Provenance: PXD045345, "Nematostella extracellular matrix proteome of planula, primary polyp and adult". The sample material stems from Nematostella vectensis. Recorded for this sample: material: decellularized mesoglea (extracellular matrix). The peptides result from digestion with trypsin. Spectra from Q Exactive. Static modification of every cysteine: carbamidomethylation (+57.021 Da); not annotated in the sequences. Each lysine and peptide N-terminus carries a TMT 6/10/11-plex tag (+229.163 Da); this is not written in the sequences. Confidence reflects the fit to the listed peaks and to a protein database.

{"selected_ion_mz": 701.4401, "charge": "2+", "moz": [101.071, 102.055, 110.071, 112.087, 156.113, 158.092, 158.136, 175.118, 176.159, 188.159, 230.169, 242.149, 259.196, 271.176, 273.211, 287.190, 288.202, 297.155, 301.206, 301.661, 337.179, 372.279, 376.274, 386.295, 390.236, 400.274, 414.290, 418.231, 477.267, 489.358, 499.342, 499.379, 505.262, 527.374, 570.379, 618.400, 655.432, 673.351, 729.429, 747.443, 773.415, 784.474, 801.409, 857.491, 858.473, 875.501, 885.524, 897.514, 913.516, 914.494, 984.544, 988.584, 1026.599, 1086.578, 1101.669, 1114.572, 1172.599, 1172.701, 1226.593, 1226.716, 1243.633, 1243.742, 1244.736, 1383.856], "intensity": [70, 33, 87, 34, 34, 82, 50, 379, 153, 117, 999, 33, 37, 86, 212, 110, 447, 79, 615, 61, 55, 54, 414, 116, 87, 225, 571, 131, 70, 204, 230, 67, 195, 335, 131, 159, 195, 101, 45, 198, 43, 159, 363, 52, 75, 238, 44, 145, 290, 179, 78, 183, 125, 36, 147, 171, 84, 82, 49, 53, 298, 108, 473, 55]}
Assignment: ALIQEEIK [99%]
Elemental formula: C58[13C]8H114N12[15N]2O18 | Precursor mass error: +0.8 ppm | Intensity explained: 52% | Bonds covered: 7 of 7 | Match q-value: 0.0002 | Protein: histidine--tRNA ligase (NEMVEDRAFT_v1g185216, A7S3F9) | Location: 12-19
Identified fragments: y1 376.274, y2 489.358, y3 618.400, y4 747.443, y5 875.501, y6 988.584, y7 1101.669, b1 301.206, b2 414.290, b3 527.374, b4 655.432, b5 784.474, b6 913.516, b7 1026.599, y4-H2O 729.429, y5-H2O 857.491, y5-NH3 858.473, a1 273.211, a2 386.295, a3 499.379, a6 885.524, internal IQ 242.149, immonium Q 101.071, immonium E 102.055, whole tag 230.169